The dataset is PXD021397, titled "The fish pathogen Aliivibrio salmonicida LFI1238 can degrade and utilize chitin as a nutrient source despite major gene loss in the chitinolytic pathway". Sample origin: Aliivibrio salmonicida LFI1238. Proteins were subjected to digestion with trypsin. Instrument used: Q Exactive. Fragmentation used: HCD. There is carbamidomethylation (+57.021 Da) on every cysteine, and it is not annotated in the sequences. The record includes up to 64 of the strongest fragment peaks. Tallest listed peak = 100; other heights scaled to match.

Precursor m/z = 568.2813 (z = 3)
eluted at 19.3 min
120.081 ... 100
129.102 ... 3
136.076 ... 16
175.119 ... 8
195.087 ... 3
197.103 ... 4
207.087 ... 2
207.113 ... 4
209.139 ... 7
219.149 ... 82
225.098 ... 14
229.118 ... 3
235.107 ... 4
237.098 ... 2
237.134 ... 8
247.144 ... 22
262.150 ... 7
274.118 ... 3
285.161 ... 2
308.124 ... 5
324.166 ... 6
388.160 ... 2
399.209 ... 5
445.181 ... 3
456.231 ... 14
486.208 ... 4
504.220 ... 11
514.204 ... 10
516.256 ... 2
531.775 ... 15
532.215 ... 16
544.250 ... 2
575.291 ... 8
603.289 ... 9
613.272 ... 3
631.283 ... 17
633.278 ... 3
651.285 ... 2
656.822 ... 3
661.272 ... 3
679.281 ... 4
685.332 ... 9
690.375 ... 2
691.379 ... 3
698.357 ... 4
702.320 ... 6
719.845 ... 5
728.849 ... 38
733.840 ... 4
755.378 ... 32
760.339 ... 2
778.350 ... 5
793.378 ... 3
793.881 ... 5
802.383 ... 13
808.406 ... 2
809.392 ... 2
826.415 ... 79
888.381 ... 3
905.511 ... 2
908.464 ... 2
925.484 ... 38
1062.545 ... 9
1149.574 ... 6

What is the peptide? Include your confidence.
VFSGYSHVAGELGHSR (prob. 0.99)

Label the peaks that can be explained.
{"120.081": "F immonium", "136.076": "Y immonium", "175.119": "y1", "195.087": "int(GH)", "197.103": "int(SH-CO)", "207.087": "int(SH-H2O)", "207.113": "int(FS-CO)", "209.139": "int(HV-CO)", "219.149": "a2", "225.098": "int(SH)", "235.107": "int(FS)", "237.134": "int(HV)", "247.144": "b2", "262.150": "y2", "285.161": "y5++", "308.124": "int(SGY)", "324.166": "int(SHV)", "388.160": "int(YSH)", "399.209": "y3", "445.181": "int(GYSH)", "456.231": "y4", "531.775": "y10++", "575.291": "y11++", "656.822": "y12++", "685.332": "y13++", "698.357": "y6", "719.845": "y14-H2O++", "728.849": "y14++", "755.378": "y7", "760.339": "b7-H2O", "778.350": "b7", "793.378": "y15-H2O++", "793.881": "y15-H2O++ isotope", "802.383": "y15++", "808.406": "y8-H2O", "809.392": "y8-NH3", "826.415": "y8", "908.464": "y9-NH3", "925.484": "y9", "1062.545": "y10", "1149.574": "y11"}

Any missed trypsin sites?
No.

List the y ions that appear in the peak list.
y1, y2, y3, y4, y5, y6, y7, y8, y9, y10, y11, y12, y13, y14 and y15.

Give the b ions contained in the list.
b2 and b7.